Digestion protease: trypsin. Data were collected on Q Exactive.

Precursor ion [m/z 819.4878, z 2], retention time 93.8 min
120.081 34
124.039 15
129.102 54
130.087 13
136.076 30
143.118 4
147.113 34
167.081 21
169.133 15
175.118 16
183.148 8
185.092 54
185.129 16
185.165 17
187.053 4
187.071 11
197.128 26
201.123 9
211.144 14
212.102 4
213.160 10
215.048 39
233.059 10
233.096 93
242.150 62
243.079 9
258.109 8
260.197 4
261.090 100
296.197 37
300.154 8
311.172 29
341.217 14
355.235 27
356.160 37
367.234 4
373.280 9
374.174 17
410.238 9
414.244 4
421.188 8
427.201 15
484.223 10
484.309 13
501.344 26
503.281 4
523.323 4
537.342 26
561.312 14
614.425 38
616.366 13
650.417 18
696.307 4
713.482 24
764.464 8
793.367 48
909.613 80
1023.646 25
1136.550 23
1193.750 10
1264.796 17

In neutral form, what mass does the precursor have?
Evaluating 2 × (m/z − 1.00728) gives 1636.961 Da.

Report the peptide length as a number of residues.
A total of 15 residues.

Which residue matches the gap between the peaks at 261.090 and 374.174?
The separation is 113.084, consistent with leucine or isoleucine (L/I) at residue mass 113.084.

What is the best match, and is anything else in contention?
#1 EMLAGLNPVVIQLLK | high, 99%

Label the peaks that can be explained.
129.102 [y1-H2O], 130.087 [y1-NH3], 147.113 [y1], 169.133 [int(PV-CO)], 185.129 [int(LA)], 185.165 [int(VI-CO)], 197.128 [int(PV)], 212.102 [int(NP)], 213.160 [int(VI)], 233.096 [a2], 242.150 [int(IQ)], 243.079 [b2-H2O], 260.197 [y2], 261.090 [b2], 296.197 [int(PVV)], 311.172 [int(NPV)], 341.217 [int(VIQ)], 355.235 [int(IQL)], 356.160 [b3-H2O], 373.280 [y3], 374.174 [b3], 410.238 [int(NPVV)], 427.201 [b4-H2O], 484.223 [b5-H2O], 484.309 [y4-NH3], 501.344 [y4], 537.342 [int(PVVIQ)], 614.425 [y5], 713.482 [y6], 909.613 [y8], 1023.646 [y9], 1193.750 [y11], 1264.796 [y12]

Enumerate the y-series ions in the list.
y1, y2, y3, y4, y5, y6, y8, y9, y11 and y12.